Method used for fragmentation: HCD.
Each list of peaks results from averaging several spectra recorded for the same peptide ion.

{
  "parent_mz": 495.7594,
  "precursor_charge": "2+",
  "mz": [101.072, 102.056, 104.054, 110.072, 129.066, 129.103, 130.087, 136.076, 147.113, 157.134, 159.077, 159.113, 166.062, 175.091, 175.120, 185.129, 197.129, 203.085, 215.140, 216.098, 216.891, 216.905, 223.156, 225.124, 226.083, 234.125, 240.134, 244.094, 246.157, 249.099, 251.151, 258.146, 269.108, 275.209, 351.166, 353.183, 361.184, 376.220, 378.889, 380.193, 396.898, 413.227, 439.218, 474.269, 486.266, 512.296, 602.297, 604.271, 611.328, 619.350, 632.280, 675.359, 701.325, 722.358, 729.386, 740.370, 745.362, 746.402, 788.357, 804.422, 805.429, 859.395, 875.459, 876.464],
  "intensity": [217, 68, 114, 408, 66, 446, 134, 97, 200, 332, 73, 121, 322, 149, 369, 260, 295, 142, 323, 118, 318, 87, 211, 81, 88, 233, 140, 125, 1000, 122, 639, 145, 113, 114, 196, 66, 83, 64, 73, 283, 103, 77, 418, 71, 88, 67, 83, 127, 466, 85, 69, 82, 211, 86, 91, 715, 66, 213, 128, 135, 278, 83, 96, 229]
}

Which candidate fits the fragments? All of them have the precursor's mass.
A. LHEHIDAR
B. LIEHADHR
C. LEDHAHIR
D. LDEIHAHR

Candidate A.

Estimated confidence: confident, 99%
Ions assigned:
102.06 imm E
110.07 imm H
175.12 y1
223.16 a2
246.16 y2
251.15 b2
361.18 y3
380.19 b3
439.22 y7^2
474.27 y4
611.33 y5
722.36 y6-18
740.37 y6
745.36 b6